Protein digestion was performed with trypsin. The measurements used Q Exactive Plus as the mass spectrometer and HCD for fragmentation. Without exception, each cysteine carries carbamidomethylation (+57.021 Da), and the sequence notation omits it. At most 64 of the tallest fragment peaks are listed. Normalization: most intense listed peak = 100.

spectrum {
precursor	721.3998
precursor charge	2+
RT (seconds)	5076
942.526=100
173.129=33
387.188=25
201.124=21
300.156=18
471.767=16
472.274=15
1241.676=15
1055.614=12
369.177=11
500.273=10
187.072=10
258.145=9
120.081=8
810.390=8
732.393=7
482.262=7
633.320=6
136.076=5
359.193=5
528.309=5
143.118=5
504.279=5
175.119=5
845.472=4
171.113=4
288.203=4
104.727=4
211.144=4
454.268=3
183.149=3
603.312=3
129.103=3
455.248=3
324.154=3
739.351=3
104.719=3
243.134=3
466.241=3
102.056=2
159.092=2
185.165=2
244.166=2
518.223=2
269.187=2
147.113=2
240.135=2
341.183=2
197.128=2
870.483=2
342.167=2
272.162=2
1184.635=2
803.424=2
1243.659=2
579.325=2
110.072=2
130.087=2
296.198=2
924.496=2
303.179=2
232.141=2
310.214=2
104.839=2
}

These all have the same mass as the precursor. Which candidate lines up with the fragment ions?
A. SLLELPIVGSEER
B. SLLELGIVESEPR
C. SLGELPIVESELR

(C)

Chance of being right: 99%
Peak labels:
  102.056 E immonium
  143.118 internal-LG-CO
  171.113 internal-LG
  173.129 a2
  175.119 y1
  183.149 internal-LP-CO
  187.072 internal-GE
  201.124 b2
  211.144 internal-LP
  240.135 b3-H2O
  243.134 internal-EL
  258.145 b3
  288.203 y2
  300.156 internal-LGE
  310.214 internal-PIV
  359.193 a4
  369.177 b4-H2O
  387.188 b4
  471.767 y8(2+)
  472.274 a5
  482.262 b5-H2O
  500.273 b5
  504.279 y4
  528.309 y9(2+)
  633.320 y5
  732.393 y6
  845.472 y7
  942.526 y8
  1055.614 y9
  1241.676 y11